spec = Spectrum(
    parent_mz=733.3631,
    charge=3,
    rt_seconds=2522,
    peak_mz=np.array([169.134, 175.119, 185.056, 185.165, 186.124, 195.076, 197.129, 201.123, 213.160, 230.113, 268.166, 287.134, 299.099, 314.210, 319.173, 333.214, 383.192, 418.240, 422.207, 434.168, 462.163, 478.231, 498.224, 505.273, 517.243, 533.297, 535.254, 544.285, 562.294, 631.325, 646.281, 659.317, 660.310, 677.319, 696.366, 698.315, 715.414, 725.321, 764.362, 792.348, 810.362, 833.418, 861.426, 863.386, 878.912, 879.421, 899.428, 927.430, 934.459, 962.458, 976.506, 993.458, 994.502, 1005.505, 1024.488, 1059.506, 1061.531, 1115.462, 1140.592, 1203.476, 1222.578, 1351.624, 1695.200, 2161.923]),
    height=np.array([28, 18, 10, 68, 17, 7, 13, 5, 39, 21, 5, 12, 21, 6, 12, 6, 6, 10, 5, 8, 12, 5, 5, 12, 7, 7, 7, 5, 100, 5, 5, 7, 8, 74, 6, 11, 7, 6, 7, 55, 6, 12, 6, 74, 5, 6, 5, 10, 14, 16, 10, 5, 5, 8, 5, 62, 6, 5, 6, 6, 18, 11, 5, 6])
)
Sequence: IVTQGYGKEYPVADN(deam)GSVSGR
Conf.: confident, 99%
Mods: deamidation on N15 | Error: +1.1 ppm | Bonds covered: 15 of 20 | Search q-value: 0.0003 | Measured neutral mass: 2197.067 Da | Stretches of unproven order: I1-V2, G5-K8, S19-G20
Peak identities: 562.294: y6+, 863.386: y9+, 677.319: y7+, 185.165: a2+, 1059.506: y11+, 792.348: y8+, 213.160: b2+, 169.134: internal-PV-CO, 230.113: internal-TQ, 175.119: y1+, 1222.578: y12+, 186.124: internal-GK, 962.458: y10+, 197.129: internal-PV, 287.134: internal-TQG, 505.273: y5+, 319.173: y3+, 1351.624: y13+, 976.506: b9+, 418.240: y4+, 659.317: y7-H2O+, 383.192: internal-PVAD, 879.421: y17++ isotope, 314.210: b3+, 478.231: internal-YGKE, 498.224: internal-PVADN(deam), 993.458: y19++, 544.285: y6-H2O+, 268.166: internal-PVA, 201.123: internal-VT, 878.912: y17++

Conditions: Cleavage enzyme: trypsin. Spectra were recorded on Q Exactive using HCD fragmentation.